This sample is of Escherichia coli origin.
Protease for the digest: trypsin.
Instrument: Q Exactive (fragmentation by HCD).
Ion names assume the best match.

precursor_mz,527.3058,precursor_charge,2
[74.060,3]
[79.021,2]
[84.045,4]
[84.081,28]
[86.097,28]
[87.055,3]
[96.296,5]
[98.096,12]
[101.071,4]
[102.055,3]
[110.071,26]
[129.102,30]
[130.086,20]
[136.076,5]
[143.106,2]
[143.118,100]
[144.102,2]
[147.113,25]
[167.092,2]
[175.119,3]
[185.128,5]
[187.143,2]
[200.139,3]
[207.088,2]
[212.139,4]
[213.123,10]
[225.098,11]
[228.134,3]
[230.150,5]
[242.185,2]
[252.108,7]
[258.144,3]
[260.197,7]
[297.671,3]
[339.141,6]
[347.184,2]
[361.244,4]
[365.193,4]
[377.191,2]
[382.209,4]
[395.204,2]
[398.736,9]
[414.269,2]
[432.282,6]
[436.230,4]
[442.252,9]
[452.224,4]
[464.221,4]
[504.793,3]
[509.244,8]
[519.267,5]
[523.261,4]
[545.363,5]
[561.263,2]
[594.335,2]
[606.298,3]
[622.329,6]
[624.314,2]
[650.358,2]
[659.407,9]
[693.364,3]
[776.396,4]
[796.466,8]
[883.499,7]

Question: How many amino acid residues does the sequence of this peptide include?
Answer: Number of residues: 9.

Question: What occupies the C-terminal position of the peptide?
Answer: The residue is lysine (K).

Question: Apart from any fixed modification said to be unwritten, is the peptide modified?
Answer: Yes, the following: carbamidomethylation on the N-terminus.

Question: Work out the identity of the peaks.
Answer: {"147.113": "y1 +K", "260.197": "y2 +L", "361.244": "y3 +T", "432.282": "y4 +A", "545.363": "y5 +I", "659.407": "y6 +N", "796.466": "y7 +H", "398.736": "y7²⁺", "883.499": "y8 +S", "442.252": "y8²⁺", "258.144": "b2 +[Carbamidomethyl]-LS", "395.204": "b3 +H", "509.244": "b4 +N", "622.329": "b5 +I", "693.364": "b6 +A", "347.184": "b6²⁺", "129.102": "y1-H2O", "130.086": "y1-NH3", "242.185": "y2-H2O", "414.269": "y4-H2O", "377.191": "b3-H2O", "776.396": "b7-H2O", "143.118": "a1", "230.150": "a2", "594.335": "a5", "185.128": "internal IA", "200.139": "internal NI-CO", "207.088": "internal SH-H2O", "225.098": "internal SH", "228.134": "internal NI", "252.108": "internal HN", "339.141": "internal SHN", "365.193": "internal HNI", "436.230": "internal HNIA", "452.224": "internal SHNI", "74.060": "imm. T", "84.081": "imm. K-NH3", "86.097": "imm. L/I", "87.055": "imm. N", "110.071": "imm. H"}

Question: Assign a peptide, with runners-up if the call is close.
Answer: [Carbamidomethyl]-LSHNIATLK (prob. 90%)

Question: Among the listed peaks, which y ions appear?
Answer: y1, y2, y3, y4, y5, y6, y7 and y8.

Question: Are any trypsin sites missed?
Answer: Zero missed sites.

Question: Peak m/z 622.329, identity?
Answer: m/z 622.329 = b5; the first 5 residues (LSHNI), charge 1+.